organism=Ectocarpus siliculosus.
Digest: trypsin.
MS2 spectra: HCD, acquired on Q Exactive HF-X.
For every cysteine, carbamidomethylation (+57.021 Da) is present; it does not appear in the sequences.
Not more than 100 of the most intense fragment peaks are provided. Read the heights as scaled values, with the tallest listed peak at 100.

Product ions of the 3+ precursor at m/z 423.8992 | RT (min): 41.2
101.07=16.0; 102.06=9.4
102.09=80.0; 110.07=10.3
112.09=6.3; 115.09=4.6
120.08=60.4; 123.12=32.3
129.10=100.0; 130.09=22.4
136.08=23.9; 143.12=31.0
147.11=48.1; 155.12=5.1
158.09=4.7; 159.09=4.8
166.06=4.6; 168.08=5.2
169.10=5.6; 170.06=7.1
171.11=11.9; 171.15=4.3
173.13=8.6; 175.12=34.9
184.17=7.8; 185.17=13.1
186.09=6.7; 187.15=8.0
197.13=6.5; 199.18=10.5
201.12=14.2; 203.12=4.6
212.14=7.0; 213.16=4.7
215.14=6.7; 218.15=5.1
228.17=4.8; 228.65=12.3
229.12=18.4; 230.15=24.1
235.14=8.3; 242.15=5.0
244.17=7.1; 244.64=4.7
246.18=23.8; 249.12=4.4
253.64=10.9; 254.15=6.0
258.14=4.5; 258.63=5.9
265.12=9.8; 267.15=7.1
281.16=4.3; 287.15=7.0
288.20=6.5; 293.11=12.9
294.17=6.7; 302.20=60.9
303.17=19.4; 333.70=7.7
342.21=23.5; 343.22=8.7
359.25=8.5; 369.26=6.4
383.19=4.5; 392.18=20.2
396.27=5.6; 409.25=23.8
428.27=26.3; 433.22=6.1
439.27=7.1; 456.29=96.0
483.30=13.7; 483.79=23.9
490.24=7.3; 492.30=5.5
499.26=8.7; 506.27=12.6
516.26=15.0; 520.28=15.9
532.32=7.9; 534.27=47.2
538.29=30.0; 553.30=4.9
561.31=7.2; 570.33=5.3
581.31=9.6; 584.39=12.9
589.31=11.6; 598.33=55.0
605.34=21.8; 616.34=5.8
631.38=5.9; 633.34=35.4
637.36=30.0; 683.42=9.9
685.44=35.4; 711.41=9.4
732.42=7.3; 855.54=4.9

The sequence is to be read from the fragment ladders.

The precursor at m/z 423.8992 with charge 3+ has a neutral mass of 1268.676 Da.

y ions in order from the C-terminus, measured from water plus a proton (19.018):
y1 147.11: +128.09 = K
y2 246.18: +99.07 = V
y3 409.25: +163.07 = Y
y4 538.29: +129.04 = E
y5 637.36: +99.07 = V
From the end of the y ladder to the whole peptide (MH+): 632.32 = a stretch of undetermined residues

b series, read from the N-terminus, beginning at a proton (1.007):
b? 433.22: +432.21 = a stretch of undetermined residues
b? 534.27: +101.05 = T
b? 633.34: +99.07 = V

From these steps alone: [432.21 Da]TVVEYVK.

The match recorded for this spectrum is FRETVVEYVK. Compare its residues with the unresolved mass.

432.21 Da is FRE, whose residues add up to 432.212.
Total: 1268.676 Da calculated, 1268.676 Da from the precursor.

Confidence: 99%
Peak annotations: imm(E) = 102.06 | imm(R-NH3) = 112.09 | imm(F) = 120.08 | y1-H2O = 129.10 | y1-NH3 = 130.09 | imm(Y) = 136.08 | y1 = 147.11 | y2-H2O = 228.17 | y2 = 246.18 | b4-H2O^2+ = 258.63 | b2-NH3 = 287.15 | internal VEY = 392.18 | y3 = 409.25 | b3 = 433.22 | a4 = 506.27 | b4-H2O = 516.26 | y4-H2O = 520.28 | b4 = 534.27 | y4 = 538.29 | y9-NH3^2+ = 553.30 | a5 = 605.34 | b5 = 633.34 | y5 = 637.36
Probable co-eluting peptide: VLRDNIQGITKPAIR, 4+, precursor 424.26. Ions: y1 = 175.12 | b2 = 213.16 | y2 = 288.20 | b3 = 369.26 | y4 = 456.29 | y5 = 584.39 | b5 = 598.33 | y6 = 685.44 | b6 = 711.41 | y8 = 855.54